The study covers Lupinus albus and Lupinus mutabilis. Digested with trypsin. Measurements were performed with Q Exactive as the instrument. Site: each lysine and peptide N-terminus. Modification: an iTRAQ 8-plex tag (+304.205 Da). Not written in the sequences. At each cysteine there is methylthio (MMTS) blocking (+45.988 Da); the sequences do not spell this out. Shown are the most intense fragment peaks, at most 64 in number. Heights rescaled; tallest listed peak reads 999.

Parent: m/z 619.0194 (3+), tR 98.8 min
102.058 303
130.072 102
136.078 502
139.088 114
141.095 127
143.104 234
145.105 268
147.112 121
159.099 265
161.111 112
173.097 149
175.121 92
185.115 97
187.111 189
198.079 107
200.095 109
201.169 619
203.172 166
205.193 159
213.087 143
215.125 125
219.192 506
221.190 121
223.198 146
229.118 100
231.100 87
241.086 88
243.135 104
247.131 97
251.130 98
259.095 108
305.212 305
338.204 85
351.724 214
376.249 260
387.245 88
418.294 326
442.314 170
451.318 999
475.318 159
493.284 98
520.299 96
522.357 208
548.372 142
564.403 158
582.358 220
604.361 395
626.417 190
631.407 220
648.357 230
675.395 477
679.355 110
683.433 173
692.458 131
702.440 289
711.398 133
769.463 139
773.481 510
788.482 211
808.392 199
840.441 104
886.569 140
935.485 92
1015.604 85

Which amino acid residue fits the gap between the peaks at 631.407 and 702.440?
The residue matching the gap of 71.033 is alanine (A), residue mass 71.037.

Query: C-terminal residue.
Lysine, symbol K.

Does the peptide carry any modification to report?
No.

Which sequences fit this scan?
IVNAALEEEMK (very strong)

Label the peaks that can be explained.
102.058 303 unassigned
130.072 102 unassigned
136.078 502 unassigned
139.088 114 unassigned
141.095 127 unassigned
143.104 234 unassigned
145.105 268 unassigned
147.112 121 unassigned
159.099 265 unassigned
161.111 112 unassigned
173.097 149 unassigned
175.121 92 unassigned
185.115 97 unassigned
187.111 189 unassigned
198.079 107 unassigned
200.095 109 unassigned
201.169 619 unassigned
203.172 166 unassigned
205.193 159 unassigned
213.087 143 unassigned
215.125 125 unassigned
219.192 506 unassigned
221.190 121 unassigned
223.198 146 unassigned
229.118 100 unassigned
231.100 87 unassigned
241.086 88 unassigned
243.135 104 unassigned
247.131 97 unassigned
251.130 98 unassigned
259.095 108 unassigned
305.212 305 tag ion
338.204 85 unassigned
351.724 214 unassigned
376.249 260 unassigned
387.245 88 unassigned
418.294 326 b1
442.314 170 unassigned
451.318 999 y1
475.318 159 unassigned
493.284 98 unassigned
520.299 96 unassigned
522.357 208 unassigned
548.372 142 unassigned
564.403 158 unassigned
582.358 220 y2
604.361 395 unassigned
626.417 190 unassigned
631.407 220 b3
648.357 230 unassigned
675.395 477 unassigned
679.355 110 unassigned
683.433 173 unassigned
692.458 131 unassigned
702.440 289 b4
711.398 133 y3
769.463 139 unassigned
773.481 510 b5
788.482 211 unassigned
808.392 199 unassigned
840.441 104 y4
886.569 140 b6
935.485 92 unassigned
1015.604 85 b7

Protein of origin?
Protein BOLA2 (LLUT_LOCUS7703, A0AAV1WBS2, Lupinus luteus), residues 54 to 64.

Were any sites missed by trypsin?
The peptide contains none.

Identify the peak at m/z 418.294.
Assignment for m/z 418.294: b1, i.e. the first residue (I), charge 1+.

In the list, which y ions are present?
y1, y2, y3 and y4.